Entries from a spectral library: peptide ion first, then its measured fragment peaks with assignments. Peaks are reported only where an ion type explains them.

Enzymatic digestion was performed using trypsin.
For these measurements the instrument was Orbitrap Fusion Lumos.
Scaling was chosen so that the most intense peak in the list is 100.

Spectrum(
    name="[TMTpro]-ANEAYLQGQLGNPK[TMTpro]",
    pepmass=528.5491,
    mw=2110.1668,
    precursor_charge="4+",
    mz=np.array([136.076, 186.087, 242.150, 274.690, 285.155, 299.171, 305.214, 314.145, 376.251, 405.212, 451.320, 490.294, 548.372, 591.342, 619.337, 662.381, 672.364, 673.349, 690.374, 702.415, 719.436, 825.443, 832.517, 836.411, 853.437, 966.522, 1017.601, 1094.580, 1151.599]),
    intensity=np.array([38, 9, 8, 37, 3, 5, 8, 8, 12, 2, 34, 26, 100, 7, 56, 4, 2, 2, 70, 2, 13, 6, 4, 2, 41, 9, 2, 1, 1]),
    ann=["immonium Y", "internal QG", "internal LQ", "y2^2+", "internal LGN", "internal LQG", "intact tag", "internal QGQ", "b1", "internal YLQ", "y1", "b2", "y2", "a3", "b3", "a4", "b4-H2O", "b4-NH3", "b4", "y4-NH3", "y4", "a5", "y5", "b5-NH3", "b5", "b6", "y7", "b7", "b8"]
)
Reliability: near certain

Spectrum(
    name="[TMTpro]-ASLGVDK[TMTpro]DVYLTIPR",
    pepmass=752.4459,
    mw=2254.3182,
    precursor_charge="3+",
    mz=np.array([175.119, 255.145, 272.171, 305.214, 348.257, 376.252, 385.256, 463.283, 486.303, 576.368, 599.386, 633.391, 640.395, 663.363, 697.910, 704.927, 732.458, 746.441, 747.442, 762.446, 828.975, 840.485, 847.483, 861.518, 885.517, 897.026, 927.036, 936.041, 940.544, 976.551, 983.576, 1408.854, 1523.878, 1679.969]),
    intensity=np.array([14, 25, 43, 16, 10, 33, 15, 24, 20, 16, 18, 20, 10, 7, 69, 61, 12, 16, 33, 42, 26, 20, 36, 100, 16, 14, 33, 17, 40, 27, 5, 11, 8, 15]),
    ann=["y1", "y2-NH3", "y2", "intact tag", "a1", "b1", "y3", "b2", "y4", "b3", "y5", "b4", "b7^2+", "internal DK[TMTpro]D", "b8^2+", "y9^2+", "b5", "prec-H2O^3+", "b9^2+", "y6", "b10^2+", "y12^2+", "b6", "y7", "b11^2+", "y13^2+", "b12-H2O^2+", "b12^2+", "y14^2+", "y8", "b13-H2O^2+", "y9", "y10", "y12"]
)
Reliability: near certain

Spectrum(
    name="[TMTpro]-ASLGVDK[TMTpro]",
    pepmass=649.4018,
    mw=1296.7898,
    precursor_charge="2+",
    mz=np.array([305.214, 348.258, 376.252, 451.319, 463.285, 548.368, 566.349, 576.368, 633.391, 640.398, 665.414, 722.437, 732.459, 835.523, 847.480, 922.558]),
    intensity=np.array([65, 12, 32, 100, 32, 25, 29, 39, 41, 27, 13, 43, 38, 24, 59, 42]),
    ann=["intact tag", "a1", "b1", "y1", "b2", "a3", "y2", "b3", "b4", "prec-H2O^2+", "y3", "y4", "b5", "y5", "b6", "y6"]
)
Reliability: near certain

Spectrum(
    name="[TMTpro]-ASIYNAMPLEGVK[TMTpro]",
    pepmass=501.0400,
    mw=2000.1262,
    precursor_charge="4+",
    mz=np.array([136.075, 305.214, 340.187, 349.150, 376.251, 397.208, 445.273, 451.320, 463.285, 548.373, 550.389, 576.369, 607.409, 736.454, 739.432, 804.444, 853.476, 924.512, 1055.554]),
    intensity=np.array([39, 16, 14, 8, 12, 12, 12, 100, 40, 9, 7, 54, 19, 10, 21, 7, 9, 19, 9]),
    ann=["immonium Y", "intact tag", "internal PLE", "internal YNA", "b1", "internal PLEG", "b2-H2O", "y1", "b2", "a3", "y2", "b3", "y3", "y4", "b4", "y12-H2O^2+", "b5", "b6", "b7"]
)
Reliability: near certain